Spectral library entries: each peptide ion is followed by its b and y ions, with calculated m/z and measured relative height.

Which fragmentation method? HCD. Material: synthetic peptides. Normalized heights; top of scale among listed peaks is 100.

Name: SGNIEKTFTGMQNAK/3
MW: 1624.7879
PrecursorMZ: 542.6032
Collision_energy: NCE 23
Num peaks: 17
145.061 18 b2
147.113 25 y1
259.104 31 b3
324.660 7 y6²⁺
372.188 14 b4
375.184 30 y7²⁺
460.251 21 y4
563.290 20 y10²⁺
591.292 18 y5
627.811 83 y11²⁺
648.313 100 y6
684.353 62 y12²⁺
730.373 17 b7
741.375 49 y13²⁺
749.361 70 y7
769.885 22 y14²⁺
877.441 18 b8

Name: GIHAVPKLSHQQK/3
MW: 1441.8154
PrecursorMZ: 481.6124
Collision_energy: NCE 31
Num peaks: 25
147.113 17 y1
171.113 12 b2
270.648 8 y4²⁺
275.171 6 y2
308.172 77 b3
314.164 19 y5²⁺
370.706 19 y6²⁺
379.209 44 b4
403.230 10 y3
408.758 6 b8²⁺
434.754 6 y7²⁺
478.277 52 b5
483.280 100 y8²⁺
532.814 19 y9²⁺
540.289 21 y4
568.333 46 y10²⁺
575.330 4 b6
584.833 4 b11²⁺
627.321 56 y5
636.862 50 y11²⁺
648.862 6 b12²⁺
740.405 38 y6
868.500 6 y7
965.553 31 y8
1064.621 4 y9

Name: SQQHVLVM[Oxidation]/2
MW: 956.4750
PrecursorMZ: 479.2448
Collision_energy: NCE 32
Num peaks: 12
166.053 100 y1
216.098 10 b2
265.122 24 y2
344.156 4 b3
347.188 1 b6²⁺
378.206 3 y3
481.215 27 b4
580.284 42 b5
614.333 2 y5
693.368 37 b6
742.392 2 y6
792.436 11 b7